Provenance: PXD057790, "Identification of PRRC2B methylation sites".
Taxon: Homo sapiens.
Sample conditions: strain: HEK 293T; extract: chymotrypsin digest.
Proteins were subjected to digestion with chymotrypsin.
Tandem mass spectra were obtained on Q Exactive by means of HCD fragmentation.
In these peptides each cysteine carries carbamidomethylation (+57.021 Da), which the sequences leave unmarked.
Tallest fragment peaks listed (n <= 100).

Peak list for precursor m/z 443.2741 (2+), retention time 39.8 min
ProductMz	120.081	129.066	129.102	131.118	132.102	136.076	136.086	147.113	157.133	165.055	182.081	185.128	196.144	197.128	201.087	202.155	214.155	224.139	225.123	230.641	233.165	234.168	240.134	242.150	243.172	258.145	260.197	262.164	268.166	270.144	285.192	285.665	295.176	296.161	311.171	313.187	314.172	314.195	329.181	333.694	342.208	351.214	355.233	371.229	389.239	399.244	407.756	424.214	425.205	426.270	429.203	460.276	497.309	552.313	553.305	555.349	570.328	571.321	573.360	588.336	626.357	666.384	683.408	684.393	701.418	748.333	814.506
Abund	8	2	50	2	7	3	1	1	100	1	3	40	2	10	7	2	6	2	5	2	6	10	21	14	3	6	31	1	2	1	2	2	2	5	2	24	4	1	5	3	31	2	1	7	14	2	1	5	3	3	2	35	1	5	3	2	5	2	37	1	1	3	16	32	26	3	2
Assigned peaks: 132.10 is y1, 157.13 is a2, 185.13 is b2, 201.09 is AE internal, 214.16 is LQ-CO internal, 230.64 is y4 2+, 240.13 is EK-H2O internal, 242.15 is LQ internal, 243.17 is y2-NH3, 258.15 is EK internal, 260.20 is y2, 285.19 is a3, 295.18 is b3-H2O, 296.16 is b3-NH3, 311.17 is AEK-H2O internal, 313.19 is b3, 314.17 is LAE internal, 329.18 is AEK internal, 342.21 is y6-H2O 2+, 351.21 is y6 2+, 355.23 is LQL internal, 371.23 is y3-H2O, 389.24 is y3, 399.24 is y7-NH3 2+, 407.76 is y7 2+, 426.27 is b4, 460.28 is y4, 497.31 is b5, 555.35 is y5-H2O, 573.36 is y5, 626.36 is b6, 683.41 is y6-H2O, 684.39 is y6-NH3, 701.42 is y6, 814.51 is y7
Proposed peptide: ALQLAEKL [99%]
PTMs: none | Chemical formula: C40H72N10O12 | Precursor error: +0.6 ppm | Intensity explained: 77% | Measured neutral mass: 884.534 Da | Order not fixed by the main ion series: none